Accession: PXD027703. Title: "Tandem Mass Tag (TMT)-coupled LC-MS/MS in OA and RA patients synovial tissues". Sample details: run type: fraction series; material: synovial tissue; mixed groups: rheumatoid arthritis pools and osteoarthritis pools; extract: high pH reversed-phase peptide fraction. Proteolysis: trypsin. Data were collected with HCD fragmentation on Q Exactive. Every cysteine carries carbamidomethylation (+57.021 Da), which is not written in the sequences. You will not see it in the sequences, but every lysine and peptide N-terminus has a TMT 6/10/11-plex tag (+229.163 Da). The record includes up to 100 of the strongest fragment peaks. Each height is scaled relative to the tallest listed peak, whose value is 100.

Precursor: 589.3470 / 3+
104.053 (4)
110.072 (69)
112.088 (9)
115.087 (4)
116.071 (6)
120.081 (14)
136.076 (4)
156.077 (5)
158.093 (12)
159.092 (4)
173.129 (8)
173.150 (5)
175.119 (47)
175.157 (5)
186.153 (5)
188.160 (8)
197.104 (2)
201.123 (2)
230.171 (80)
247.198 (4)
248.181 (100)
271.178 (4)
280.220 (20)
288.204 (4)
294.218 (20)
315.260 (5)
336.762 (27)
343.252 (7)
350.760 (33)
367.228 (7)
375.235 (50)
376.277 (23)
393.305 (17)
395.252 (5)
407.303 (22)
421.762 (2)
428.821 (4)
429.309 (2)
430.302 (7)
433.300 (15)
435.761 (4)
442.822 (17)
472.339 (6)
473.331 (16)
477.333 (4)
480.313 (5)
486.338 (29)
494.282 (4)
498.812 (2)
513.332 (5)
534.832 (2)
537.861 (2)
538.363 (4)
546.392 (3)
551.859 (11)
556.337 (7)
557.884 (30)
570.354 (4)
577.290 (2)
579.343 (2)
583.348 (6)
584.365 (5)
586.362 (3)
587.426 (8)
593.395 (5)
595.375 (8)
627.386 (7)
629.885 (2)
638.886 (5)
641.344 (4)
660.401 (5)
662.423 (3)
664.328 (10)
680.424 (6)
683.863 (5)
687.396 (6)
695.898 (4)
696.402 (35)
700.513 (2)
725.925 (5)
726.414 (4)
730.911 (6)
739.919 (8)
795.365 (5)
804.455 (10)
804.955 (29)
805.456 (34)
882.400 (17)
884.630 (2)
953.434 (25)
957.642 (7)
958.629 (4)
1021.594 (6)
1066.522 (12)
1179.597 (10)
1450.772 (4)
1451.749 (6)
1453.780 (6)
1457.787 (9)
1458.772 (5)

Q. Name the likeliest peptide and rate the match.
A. {"KLIASMSSDSLR": "99%"}

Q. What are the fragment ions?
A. 104.053 (immonium M), 112.088 (immonium R-NH3), 158.093 (y1-NH3), 175.119 (y1), 230.171 (whole tag), 271.178 (y2-NH3), 288.204 (y2), 294.218 (b1²⁺), 350.760 (b2²⁺), 375.235 (y3), 407.303 (b3²⁺), 442.822 (b4²⁺), 477.333 (b5-H2O²⁺), 486.338 (b5²⁺), 551.859 (b6²⁺), 577.290 (y5), 583.348 (parent-H2O³⁺), 586.362 (b7-H2O²⁺), 587.426 (b1), 595.375 (b7²⁺), 629.885 (b8-H2O²⁺), 638.886 (b8²⁺), 664.328 (y6), 687.396 (b9-H2O²⁺), 696.402 (b9²⁺), 700.513 (b2), 730.911 (b10-H2O²⁺), 739.919 (b10²⁺), 795.365 (y7), 882.400 (y8), 884.630 (b4), 953.434 (y9), 1066.522 (y10), 1179.597 (y11)

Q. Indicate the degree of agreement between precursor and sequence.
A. Calculated m/z 589.3464 implies an error of +1.0 ppm.

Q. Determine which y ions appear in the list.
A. y1, y2, y3, y5, y6, y7, y8, y9, y10 and y11.

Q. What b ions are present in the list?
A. b1, b2, b3, b4, b5, b6, b7, b8, b9 and b10.

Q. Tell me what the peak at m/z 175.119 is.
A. At m/z 175.119 the ion is y1, which denotes the last residue (R), charge 1+.